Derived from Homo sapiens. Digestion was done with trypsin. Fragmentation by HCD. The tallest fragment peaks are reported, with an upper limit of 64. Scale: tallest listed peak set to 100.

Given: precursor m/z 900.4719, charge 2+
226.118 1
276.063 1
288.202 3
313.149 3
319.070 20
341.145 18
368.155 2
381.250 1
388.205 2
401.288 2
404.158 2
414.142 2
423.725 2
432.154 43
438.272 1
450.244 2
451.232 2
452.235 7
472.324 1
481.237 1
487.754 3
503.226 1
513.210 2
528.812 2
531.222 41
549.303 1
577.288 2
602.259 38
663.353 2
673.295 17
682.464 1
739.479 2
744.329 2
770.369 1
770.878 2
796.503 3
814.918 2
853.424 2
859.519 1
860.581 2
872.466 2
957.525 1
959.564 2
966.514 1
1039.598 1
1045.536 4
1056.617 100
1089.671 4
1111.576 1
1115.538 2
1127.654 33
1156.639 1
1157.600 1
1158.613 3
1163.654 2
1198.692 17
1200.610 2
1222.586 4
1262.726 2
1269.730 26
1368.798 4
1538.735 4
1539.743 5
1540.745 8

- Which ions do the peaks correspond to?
  * 288.20 = y2
* 401.29 = y3
* 472.32 = y4
* 682.46 = y6
* 739.48 = y7
* 796.50 = y8
* 959.56 = y9
* 1056.62 = y10
* 528.81 = y10++
* 1127.65 = y11
* 1198.69 = y12
* 1269.73 = y13
* 1368.80 = y14
* 319.07 = b2
* 432.15 = b3
* 531.22 = b4
* 602.26 = b5
* 673.30 = b6
* 744.33 = b7
* 1039.60 = y10-NH3
* 414.14 = b3-H2O
* 513.21 = b4-H2O
* 404.16 = a3
* 503.23 = a4

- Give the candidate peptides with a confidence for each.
  [Carbamyl]-DC[Carbamidomethyl]LVAAAPYGGPIALLR
Certainty: 0.99

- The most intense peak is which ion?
  m/z 1056.617 is due to y10, that is, the last 10 residues (PYGGPIALLR), charge 1+.

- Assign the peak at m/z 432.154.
  The signal at m/z 432.154 is annotated b3: the first 3 residues (DCL), charge 1+.